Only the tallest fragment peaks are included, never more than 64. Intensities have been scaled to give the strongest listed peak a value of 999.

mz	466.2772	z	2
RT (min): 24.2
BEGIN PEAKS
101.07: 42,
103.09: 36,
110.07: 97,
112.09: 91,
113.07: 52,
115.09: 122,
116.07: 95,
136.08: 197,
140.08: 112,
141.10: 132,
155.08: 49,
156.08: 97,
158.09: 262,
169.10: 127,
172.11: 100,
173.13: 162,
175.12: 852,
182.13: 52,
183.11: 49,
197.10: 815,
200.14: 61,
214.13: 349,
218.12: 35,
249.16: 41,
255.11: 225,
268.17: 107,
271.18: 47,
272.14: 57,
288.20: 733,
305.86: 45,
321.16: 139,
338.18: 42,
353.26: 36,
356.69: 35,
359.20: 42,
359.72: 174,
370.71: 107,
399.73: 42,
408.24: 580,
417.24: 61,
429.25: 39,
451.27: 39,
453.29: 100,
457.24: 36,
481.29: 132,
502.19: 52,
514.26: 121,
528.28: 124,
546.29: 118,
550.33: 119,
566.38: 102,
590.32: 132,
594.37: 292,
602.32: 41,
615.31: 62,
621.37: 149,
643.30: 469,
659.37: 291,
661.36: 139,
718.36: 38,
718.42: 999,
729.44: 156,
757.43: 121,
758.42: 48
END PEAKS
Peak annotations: 175.12 y(1), 338.18 y(2), 451.27 y(3), 550.33 y(4), 621.37 y(5), 718.42 y(6), 359.72 y(6)++, 214.13 b(2), 481.29 b(5), 594.37 b(6), 757.43 b(7), 158.09 y(1)-NH3, 321.16 y(2)-NH3, 429.25 y(7)-NH3++, 197.10 b(2)-NH3, 370.71 b(7)-NH3++, 453.29 a(5), 566.38 a(6), 729.44 a(7), 141.10 int. PA-CO, 169.10 int. PA, 268.17 int. PAV, 112.09 immonium R-NH3, 136.08 immonium Y
First choice: GRPAVLYR
Confidence: 0.99
Formula: C42H70N14O10 | Monoisotopic mass: 930.5399 Da | Share of listed intensity explained: 54% | Taxon: Homo sapiens | Measured neutral mass: 930.540 Da | Residues whose order the peaks leave open: G1-R2

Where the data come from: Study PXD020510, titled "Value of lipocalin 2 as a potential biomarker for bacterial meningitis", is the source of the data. The sample is from Homo sapiens. Protease used: trypsin. The mass spectrometer used for acquisition was Q Exactive HF.